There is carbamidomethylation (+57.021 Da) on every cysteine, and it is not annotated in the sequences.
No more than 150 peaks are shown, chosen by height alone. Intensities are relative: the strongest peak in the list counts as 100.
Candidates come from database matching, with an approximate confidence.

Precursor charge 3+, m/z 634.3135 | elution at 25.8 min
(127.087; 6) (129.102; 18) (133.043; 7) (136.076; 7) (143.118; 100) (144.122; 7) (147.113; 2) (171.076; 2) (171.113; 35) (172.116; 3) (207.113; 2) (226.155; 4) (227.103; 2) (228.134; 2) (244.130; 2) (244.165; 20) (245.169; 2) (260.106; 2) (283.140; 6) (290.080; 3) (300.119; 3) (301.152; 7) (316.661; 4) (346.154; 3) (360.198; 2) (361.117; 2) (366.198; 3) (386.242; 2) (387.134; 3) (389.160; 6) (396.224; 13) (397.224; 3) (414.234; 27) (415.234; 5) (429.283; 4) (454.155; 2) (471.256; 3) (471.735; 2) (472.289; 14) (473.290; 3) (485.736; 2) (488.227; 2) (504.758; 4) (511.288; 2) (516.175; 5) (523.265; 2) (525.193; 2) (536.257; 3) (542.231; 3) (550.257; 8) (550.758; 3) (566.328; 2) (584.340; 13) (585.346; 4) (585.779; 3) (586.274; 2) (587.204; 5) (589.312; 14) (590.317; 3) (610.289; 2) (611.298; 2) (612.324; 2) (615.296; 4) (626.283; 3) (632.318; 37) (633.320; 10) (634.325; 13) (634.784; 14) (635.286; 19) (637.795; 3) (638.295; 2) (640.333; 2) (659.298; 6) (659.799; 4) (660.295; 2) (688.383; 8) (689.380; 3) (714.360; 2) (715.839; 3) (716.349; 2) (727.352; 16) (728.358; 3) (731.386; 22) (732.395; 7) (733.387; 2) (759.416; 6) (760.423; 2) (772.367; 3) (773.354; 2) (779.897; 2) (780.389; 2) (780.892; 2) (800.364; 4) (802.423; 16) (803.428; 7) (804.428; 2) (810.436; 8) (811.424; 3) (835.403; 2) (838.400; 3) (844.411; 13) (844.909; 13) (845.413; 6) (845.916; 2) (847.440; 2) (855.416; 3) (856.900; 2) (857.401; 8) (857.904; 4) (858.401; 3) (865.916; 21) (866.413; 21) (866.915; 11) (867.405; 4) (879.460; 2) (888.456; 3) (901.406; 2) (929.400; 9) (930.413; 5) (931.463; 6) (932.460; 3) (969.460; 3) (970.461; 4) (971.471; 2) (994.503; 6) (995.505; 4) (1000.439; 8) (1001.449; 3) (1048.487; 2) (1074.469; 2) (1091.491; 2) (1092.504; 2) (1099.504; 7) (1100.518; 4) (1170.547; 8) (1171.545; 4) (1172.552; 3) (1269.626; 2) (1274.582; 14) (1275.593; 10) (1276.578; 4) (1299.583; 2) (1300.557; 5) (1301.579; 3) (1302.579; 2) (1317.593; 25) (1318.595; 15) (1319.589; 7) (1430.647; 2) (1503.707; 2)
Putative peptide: AVGDKLPECEAVCGK[Carbamyl]PK, 0.90
Modified residues: carbamylation on K15
Molecular formula: C79H133N23O27S2
Theoretical neutral mass: 1899.9183 Da
Explained intensity: 64%
Order not shown by the fragments: A1-V2, P7-E8, G14-K15
Peak annotations: y1-H2O 129.102; imm. C(cam) 133.043; a2 143.118; a2 13C 144.122; y1 147.113; b2 171.113; b2 13C 172.116; y2-H2O 226.155; PE internal 227.103; b3 228.134; DK internal 244.130; y2 244.165; y2 13C 245.169; VC internal 260.106; EC internal 290.080; GDK internal 301.152; y5^2+ 316.661; CEA internal 361.117; y6^2+ 366.198; PEC internal 387.134; CGK[Carbamyl] internal 389.160; GDKL internal 414.234; GDKL internal 13C 415.234; b5 471.256; y4 472.289; y4 13C 473.290; b9^2+ 485.736; VCGK[Carbamyl] internal 488.227; PECE internal 516.175; b10^2+ 550.257; b10^2+ 13C 550.758; b6-H2O 566.328; b6 584.340; b6 13C 585.346; b11^2+ 585.779; y5-NH3 615.296; y5 632.318; y5 13C 633.320; y11^2+ 659.298; y11^2+ 13C 659.799; y11^2+ 13C2 660.295; y6-NH3 714.360; y12^2+ 715.839; y6 731.386; y6 13C 732.395; y13^2+ 779.897; y7 802.423; y7 13C 803.428; y7 13C2 804.428; b8 810.436; y15-H2O^2+ 856.900; y15-NH3^2+ 857.401; y15-NH3^2+ 13C 857.904; y15-NH3^2+ 13C2 858.401; y15^2+ 865.916; y15^2+ 13C 866.413; y15^2+ 13C2 866.915; y8 931.463; y8 13C 932.460; b9 970.461; b9 13C 971.471; y9-NH3 1074.469; y9 1091.491; b10 1099.504; b11 1170.547; b11 13C 1171.545; b11 13C2 1172.552; b12 1269.626; y11-H2O 1299.583; y11-NH3 1300.557; y11 1317.593; y11 13C 1318.595; y11 13C2 1319.589

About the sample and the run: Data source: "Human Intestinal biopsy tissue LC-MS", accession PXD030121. Source species: Homo sapiens. The sample: material: colon biopsy tissue; clinical group: severe ulcerative colitis; treatment: none (no infliximab history). The peptides result from digestion with trypsin. Mass spectrometer Orbitrap Exploris 480, fragmentation HCD.